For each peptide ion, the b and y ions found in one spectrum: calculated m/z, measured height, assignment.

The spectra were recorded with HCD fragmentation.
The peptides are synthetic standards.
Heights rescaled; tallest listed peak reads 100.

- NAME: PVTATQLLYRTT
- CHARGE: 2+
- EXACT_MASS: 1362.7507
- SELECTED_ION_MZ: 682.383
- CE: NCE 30
|ProductMz|norm. int.|Ion|
|---|---|---|
|120.066|29|y1|
|197.128|63|b2|
|221.113|9|y2|
|298.176|29|b3|
|369.213|14|b4|
|377.214|16|y3|
|470.261|8|b5|
|540.278|26|y4|
|598.320|8|b6|
|653.362|29|y5|
|766.446|21|y6|
|894.504|23|y7|
|995.552|33|y8|
|1066.589|31|y9|
|1167.637|100|y10|
|1266.705|14|y11|

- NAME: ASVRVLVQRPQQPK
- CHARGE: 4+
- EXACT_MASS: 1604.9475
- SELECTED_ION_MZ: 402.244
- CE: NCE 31
|ProductMz|norm. int.|Ion|
|---|---|---|
|147.113|7|y1|
|159.076|4|b2|
|207.627|1|b4²⁺|
|244.166|17|y2|
|414.246|4|b4|
|441.251|7|y7²⁺|
|450.277|4|y11³⁺|
|483.300|35|y12³⁺|
|490.785|11|y8²⁺|
|512.311|100|y13³⁺|
|513.314|10|b5|
|547.327|5|y9²⁺|
|596.862|3|y10²⁺|
|597.336|5|y5|
|626.398|3|b6|

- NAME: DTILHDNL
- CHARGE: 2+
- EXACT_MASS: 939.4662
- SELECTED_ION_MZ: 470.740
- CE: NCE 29
|ProductMz|norm. int.|Ion|
|---|---|---|
|132.102|42|y1|
|217.082|78|b2|
|330.166|12|b3|
|348.172|8|b6²⁺|
|498.231|100|y4|
|611.315|89|y5|
|695.336|31|b6|
|724.399|71|y6|
|809.379|32|b7|

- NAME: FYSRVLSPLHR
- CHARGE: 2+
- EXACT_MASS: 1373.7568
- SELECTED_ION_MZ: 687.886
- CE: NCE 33
|ProductMz|norm. int.|Ion|
|---|---|---|
|175.119|100|y1|
|311.139|11|b2|
|312.178|6|y2|
|398.171|3|b3|
|489.304|4|y8²⁺|
|522.315|17|y4|
|532.820|7|y9²⁺|
|554.272|14|b4|
|600.830|7|b10²⁺|
|609.347|24|y5|
|614.352|5|y10²⁺|
|722.431|31|y6|
|766.425|7|b6|
|821.499|22|y7|
|853.457|11|b7|
|950.509|3|b8|
|1063.594|27|b9|
|1200.652|32|b10|

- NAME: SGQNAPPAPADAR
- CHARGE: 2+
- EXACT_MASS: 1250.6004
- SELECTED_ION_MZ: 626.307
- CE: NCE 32
|ProductMz|norm. int.|Ion|
|---|---|---|
|145.061|2|b2|
|246.156|15|y2|
|273.119|6|b3|
|349.185|2|y7²⁺|
|387.162|4|b4|
|397.711|21|y8²⁺|
|458.199|20|b5|
|529.273|9|y5|
|600.310|3|y6|
|697.363|16|y7|
|723.342|1|b8|
|794.416|100|y8|
|865.453|8|y9|
|979.496|6|y10|

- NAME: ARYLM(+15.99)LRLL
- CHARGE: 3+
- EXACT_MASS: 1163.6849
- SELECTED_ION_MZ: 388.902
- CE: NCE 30
|ProductMz|norm. int.|Ion|
|---|---|---|
|132.102|9|y1|
|196.108|1|b3²⁺|
|228.146|37|b2|
|245.186|3|y2|
|326.168|2|b5²⁺|
|391.209|65|b3|
|401.287|42|y3|
|460.760|45|b7²⁺|
|504.293|89|b4|
|514.371|100|y4|
|517.302|3|b8²⁺|
|547.331|3|y8²⁺|
|651.328|8|b5|
|661.407|21|y5|

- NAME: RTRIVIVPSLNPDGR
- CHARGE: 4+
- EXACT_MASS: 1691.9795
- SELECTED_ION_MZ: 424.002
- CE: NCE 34
|ProductMz|norm. int.|Ion|
|---|---|---|
|175.119|6|y1|
|207.632|1|b3²⁺|
|222.614|22|y4²⁺|
|232.140|62|y2|
|313.708|4|b5²⁺|
|347.167|17|y3|
|370.250|16|b6²⁺|
|419.785|61|b7²⁺|
|444.220|60|y4|
|468.311|14|b8²⁺|
|511.827|100|b9²⁺|
|558.263|15|y5|
|568.369|17|b10²⁺|
|625.391|7|b11²⁺|
|626.410|1|b5|
|739.494|2|b6|
|838.562|4|b7|

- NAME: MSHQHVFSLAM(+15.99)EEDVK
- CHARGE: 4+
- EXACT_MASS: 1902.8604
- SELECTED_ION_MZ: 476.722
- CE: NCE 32
|ProductMz|norm. int.|Ion|
|---|---|---|
|147.113|75|y1|
|219.080|9|b2|
|246.181|100|y2|
|311.132|14|b5²⁺|
|360.666|27|b6²⁺|
|361.208|17|y3|
|434.200|30|b7²⁺|
|475.729|2|y8²⁺|
|477.716|62|b8²⁺|
|484.197|10|b4|
|490.251|13|y4|
|534.258|18|b9²⁺|
|569.777|12|b10²⁺|
|619.293|35|y5|
|621.256|33|b5|
|720.325|22|b6|
|766.329|9|y6|
|867.393|6|b7|
|954.425|10|b8|

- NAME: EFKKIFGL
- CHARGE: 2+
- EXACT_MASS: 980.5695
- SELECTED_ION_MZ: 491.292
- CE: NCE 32
|ProductMz|norm. int.|Ion|
|---|---|---|
|132.102|54|y1|
|189.123|100|y2|
|277.118|5|b2|
|336.192|34|y3|
|353.237|14|y6²⁺|
|397.234|2|b6²⁺|
|405.213|2|b3|
|425.745|59|b7²⁺|
|426.771|50|y7²⁺|
|449.276|6|y4|
|533.308|7|b4|
|577.371|60|y5|
|646.392|10|b5|
|705.466|64|y6|
|793.461|7|b6|
|850.482|13|b7|
|852.534|5|y7|

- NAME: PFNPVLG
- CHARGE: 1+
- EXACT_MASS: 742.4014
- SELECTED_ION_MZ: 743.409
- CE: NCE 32
|ProductMz|norm. int.|Ion|
|---|---|---|
|189.123|7|y2|
|245.128|40|b2|
|359.171|100|b3|
|385.245|35|y4|
|456.224|32|b4|
|555.293|24|b5|
|668.377|9|b6|

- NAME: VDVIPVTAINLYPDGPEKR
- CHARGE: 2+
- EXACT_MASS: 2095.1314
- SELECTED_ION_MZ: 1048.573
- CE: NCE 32
|ProductMz|norm. int.|Ion|
|---|---|---|
|175.119|9|y1|
|215.103|20|b2|
|303.214|9|y2|
|314.171|100|b3|
|427.255|8|b4|
|524.308|4|b5|
|586.331|71|y5|
|701.358|2|y6|
|737.388|5|y13²⁺|
|795.461|4|b8|
|798.410|44|y7|
|835.449|36|y15²⁺|
|891.991|4|y16²⁺|
|961.474|25|y8|
|1074.558|9|y9|
|1188.601|25|y10|
|1301.685|14|y11|
|1372.722|11|y12|
|1473.770|17|y13|
|1572.838|2|y14|
|1669.891|51|y15|

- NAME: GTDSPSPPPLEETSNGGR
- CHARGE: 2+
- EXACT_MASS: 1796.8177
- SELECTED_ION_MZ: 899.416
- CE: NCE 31
|ProductMz|norm. int.|Ion|
|---|---|---|
|159.076|2|b2|
|175.119|2|y1|
|274.103|2|b3|
|289.162|1|y3|
|361.135|6|b4|
|458.188|4|b5|
|490.237|1|y5|
|530.257|6|y10²⁺|
|545.220|4|b6|
|578.783|24|y11²⁺|
|591.284|4|y6|
|627.310|100|y12²⁺|
|642.273|4|b7|
|670.826|2|y13²⁺|
|719.352|8|y14²⁺|
|720.327|6|y7|
|762.868|3|y15²⁺|
|849.370|4|y8|
|962.454|1|y9|
|1059.506|15|y10|
|1156.559|23|y11|
|1253.612|36|y12|
|1340.644|7|y13|
|1437.697|8|y14|
|1509.670|1|b15|

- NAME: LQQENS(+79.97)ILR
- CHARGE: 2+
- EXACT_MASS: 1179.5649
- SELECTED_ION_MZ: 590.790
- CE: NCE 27
|ProductMz|norm. int.|Ion|
|---|---|---|
|175.119|26|y1|
|242.150|100|b2|
|288.203|20|y2|
|370.208|13|b3|
|401.287|9|y3|
|470.218|13|y7²⁺|
|499.251|5|b4|
|534.248|19|y8²⁺|
|568.285|8|y4|
|682.328|18|y5|
|811.371|18|y6|
|939.430|28|y7|